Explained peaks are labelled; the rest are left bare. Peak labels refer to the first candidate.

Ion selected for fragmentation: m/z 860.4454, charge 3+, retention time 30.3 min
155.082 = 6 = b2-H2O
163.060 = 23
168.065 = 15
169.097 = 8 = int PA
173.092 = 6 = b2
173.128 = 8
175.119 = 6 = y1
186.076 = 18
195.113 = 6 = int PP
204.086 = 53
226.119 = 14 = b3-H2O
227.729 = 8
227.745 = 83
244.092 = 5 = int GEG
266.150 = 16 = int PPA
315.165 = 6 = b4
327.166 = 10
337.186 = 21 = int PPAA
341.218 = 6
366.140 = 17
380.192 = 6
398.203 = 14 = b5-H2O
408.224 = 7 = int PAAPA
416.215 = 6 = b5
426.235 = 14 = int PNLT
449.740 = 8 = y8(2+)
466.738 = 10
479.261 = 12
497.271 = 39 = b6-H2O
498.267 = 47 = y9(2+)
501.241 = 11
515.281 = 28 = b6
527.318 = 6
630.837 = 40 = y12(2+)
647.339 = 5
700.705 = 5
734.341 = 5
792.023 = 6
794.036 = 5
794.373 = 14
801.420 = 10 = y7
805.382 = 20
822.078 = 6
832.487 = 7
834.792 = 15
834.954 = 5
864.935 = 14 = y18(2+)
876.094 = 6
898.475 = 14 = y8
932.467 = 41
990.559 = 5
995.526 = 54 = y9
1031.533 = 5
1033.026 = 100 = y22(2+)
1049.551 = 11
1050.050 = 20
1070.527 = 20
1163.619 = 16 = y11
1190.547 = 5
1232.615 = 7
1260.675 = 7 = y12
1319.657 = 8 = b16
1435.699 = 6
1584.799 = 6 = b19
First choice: ATAATVPPAAPAGEGGPPAPPPNLTSNR
Assignment confidence: high
Mods: none
Chemical formula: C112H179N33O37
Calculated monoisotopic mass: 2578.3140 Da
Bond coverage: 11 of 27
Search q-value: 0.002
Observed mass: 2578.314 Da
Cleavage: one end was not made by the enzyme
Order taken from the database: A1-T2, P7-A10, P11-G16, P18-A19, P22-N27

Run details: enzyme=trypsin. Note that fragmentation was by HCD.